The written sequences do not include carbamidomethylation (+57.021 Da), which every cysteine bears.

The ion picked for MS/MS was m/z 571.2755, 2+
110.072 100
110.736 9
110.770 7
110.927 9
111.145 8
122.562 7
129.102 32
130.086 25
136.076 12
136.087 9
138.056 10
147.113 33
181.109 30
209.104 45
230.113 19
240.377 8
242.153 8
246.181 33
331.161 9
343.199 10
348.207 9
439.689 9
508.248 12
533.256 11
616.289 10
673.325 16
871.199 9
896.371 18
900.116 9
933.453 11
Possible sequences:
1. HAEGLTDGDVK, probability 99%
PTMs: none
Formula: C47H76N14O19
Calculated monoisotopic mass: 1140.5411 Da
Precursor mass error: -4.1 ppm
Intensity explained: 71%
Bond coverage: 5 of 10
Source protein: oxoglutarate dehydrogenase (succinyl-transferring) (sucA, A0ABR4RIU2)
Protein positions: 294-304
Protein's organism: Bordetella bronchiseptica
Measured neutral mass: 1140.536 Da
Fragment annotation: 110.072 is imm(H), 209.104 is b2, 246.181 is y2, 147.113 is y1, 129.102 is y1-H2O, 181.109 is a2, 130.086 is y1-NH3, 896.371 is b9, 508.248 is b5, 533.256 is y5, 933.453 is y9, 616.289 is y6-H2O, 343.199 is y3-H2O, 439.689 is b9-H2O++

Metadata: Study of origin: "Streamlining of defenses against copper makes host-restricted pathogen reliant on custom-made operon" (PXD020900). The sample was obtained from Bordetella bronchiseptica. The sample: material: cells; medium: Stainer-Scholte medium. Protease for the digest: trypsin. The instrument in this experiment was Q Exactive.